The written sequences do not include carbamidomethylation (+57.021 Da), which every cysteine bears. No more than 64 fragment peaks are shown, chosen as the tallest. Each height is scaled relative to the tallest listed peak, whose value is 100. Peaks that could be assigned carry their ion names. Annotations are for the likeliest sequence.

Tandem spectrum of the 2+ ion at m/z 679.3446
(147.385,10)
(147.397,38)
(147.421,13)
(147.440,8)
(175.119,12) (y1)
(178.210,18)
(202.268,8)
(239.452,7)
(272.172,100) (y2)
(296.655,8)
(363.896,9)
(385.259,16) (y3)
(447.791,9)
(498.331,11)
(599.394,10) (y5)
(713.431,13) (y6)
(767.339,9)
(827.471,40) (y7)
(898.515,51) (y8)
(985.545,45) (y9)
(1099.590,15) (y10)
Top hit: SGNNSANNTLIPR
Conf.: very strong, 99%
Modified residues: none
Chemical formula: C54H92N20O21
Intensity explained: 67%
Cleavages seen: 9 of 12
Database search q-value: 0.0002
Neutral mass: 1356.675 Da

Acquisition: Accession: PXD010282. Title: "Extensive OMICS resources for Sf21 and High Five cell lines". Species in the dataset: Spodoptera frugiperda and Trichoplusia ni. Sample details: strain: High Five; material: cells; extract: tryptic peptides, high pH reversed-phase prefractionated; method: MaxQuant Andromeda peak list, HCD FTMS. Peptides were generated by digestion with trypsin. Peaks come from MaxQuant's processed lists, in which most multiply charged fragments are given as 1+.